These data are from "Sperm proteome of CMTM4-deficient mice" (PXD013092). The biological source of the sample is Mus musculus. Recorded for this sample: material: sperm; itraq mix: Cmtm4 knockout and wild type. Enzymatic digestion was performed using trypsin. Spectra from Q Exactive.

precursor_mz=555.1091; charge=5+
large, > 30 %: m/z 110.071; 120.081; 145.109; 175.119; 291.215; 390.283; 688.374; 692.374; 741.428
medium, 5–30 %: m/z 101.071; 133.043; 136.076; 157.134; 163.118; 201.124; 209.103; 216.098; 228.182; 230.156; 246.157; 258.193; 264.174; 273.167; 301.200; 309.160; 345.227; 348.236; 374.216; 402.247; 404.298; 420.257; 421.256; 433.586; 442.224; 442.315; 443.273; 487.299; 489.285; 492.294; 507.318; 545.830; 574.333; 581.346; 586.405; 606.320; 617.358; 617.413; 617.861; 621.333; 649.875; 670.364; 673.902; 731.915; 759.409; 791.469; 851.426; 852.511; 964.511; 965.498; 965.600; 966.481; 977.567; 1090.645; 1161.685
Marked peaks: 291.215 is y1 +K[iTRAQ4plex], 977.567 is y6, 489.285 is y6++, 1090.645 is y7 +I, 545.830 is y7++, 1161.685 is y8 +A, 581.346 is y8++, 649.875 is y9++ +H, 433.586 is y9+++, 791.469 is y12++ +GLI, 273.167 is b1 +[iTRAQ4plex]-Q, 374.216 is b2 +T, 487.299 is b3 +I, 574.333 is b4 +S, 688.374 is b5 +N, 759.409 is b6 +A, 670.364 is b5-H2O, 421.256 is int GLIH, 101.071 is imm(Q), 110.071 is imm(H), 133.043 is imm(C(cam)), 145.109 is intact tag
ID: [iTRAQ4plex]-QTISNAC[Carbamidomethyl]GTIGLIHAIANNK[iTRAQ4plex]DK[iTRAQ4plex]
Reliability: confident
PTMs: an iTRAQ 4-plex tag on the N-terminus, carbamidomethylation on C7, an iTRAQ 4-plex tag on K20 and an iTRAQ 4-plex tag on K22
Molecular formula: C110[13C]9H203N34[15N]3O36S
Theoretical neutral mass: 2770.5125 Da
Protein's organism: Mus musculus
Neutral mass: 2770.509 Da
Residues the ladder does not order: C7-I10, G11-I13, A17-D21